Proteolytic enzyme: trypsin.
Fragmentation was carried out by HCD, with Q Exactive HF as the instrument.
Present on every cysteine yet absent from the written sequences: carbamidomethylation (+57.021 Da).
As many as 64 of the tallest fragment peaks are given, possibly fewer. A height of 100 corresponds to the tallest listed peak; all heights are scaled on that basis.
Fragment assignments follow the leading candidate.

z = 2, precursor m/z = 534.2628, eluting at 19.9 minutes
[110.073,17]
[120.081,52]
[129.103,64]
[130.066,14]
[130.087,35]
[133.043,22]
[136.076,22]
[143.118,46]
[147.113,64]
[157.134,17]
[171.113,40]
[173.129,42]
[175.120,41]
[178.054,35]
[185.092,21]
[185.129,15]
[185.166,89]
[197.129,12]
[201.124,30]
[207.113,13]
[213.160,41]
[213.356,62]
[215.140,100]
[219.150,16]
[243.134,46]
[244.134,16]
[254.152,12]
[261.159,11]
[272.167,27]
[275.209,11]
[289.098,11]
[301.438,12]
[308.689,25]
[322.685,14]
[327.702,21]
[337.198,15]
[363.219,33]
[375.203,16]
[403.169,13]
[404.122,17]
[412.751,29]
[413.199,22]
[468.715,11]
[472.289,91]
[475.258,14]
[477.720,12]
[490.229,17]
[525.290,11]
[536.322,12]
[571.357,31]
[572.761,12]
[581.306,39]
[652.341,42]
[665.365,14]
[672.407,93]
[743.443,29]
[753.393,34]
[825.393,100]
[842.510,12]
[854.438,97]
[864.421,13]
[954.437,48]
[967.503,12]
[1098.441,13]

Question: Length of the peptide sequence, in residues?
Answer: 8 residues.

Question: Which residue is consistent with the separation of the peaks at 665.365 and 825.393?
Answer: The interval measures 160.028 and matches cysteine (C) with carbamidomethylation, residue mass 160.031.

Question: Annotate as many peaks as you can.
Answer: 147.113 is y1 +K; 275.209 is y2 +K; 536.322 is y4 +NF; 665.365 is y5 +E; 825.393 is y6 +C; 413.199 is y6++; 954.437 is y7 +E; 477.720 is y7++; 243.134 is b2 +LE; 403.169 is b3 +C; 129.103 is y1-H2O; 130.087 is y1-NH3; 468.715 is y7-H2O++; 215.140 is a2; 404.122 is internal-CEN; 120.081 is F immonium; 133.043 is C(cam) immonium

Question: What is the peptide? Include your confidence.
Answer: LECENFKK
Posterior probability: 99%
Not ruled out: none in contention

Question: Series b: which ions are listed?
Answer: b2 and b3.

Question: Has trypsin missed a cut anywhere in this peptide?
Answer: 1, on the C-terminal side of K7.

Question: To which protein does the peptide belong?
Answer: Glutathione S-transferase (gstp1.2, Q9DDU5), residues 192 to 199; it is shared, with other genes numbering 1.

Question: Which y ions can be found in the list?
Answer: y1, y2, y4, y5, y6 and y7.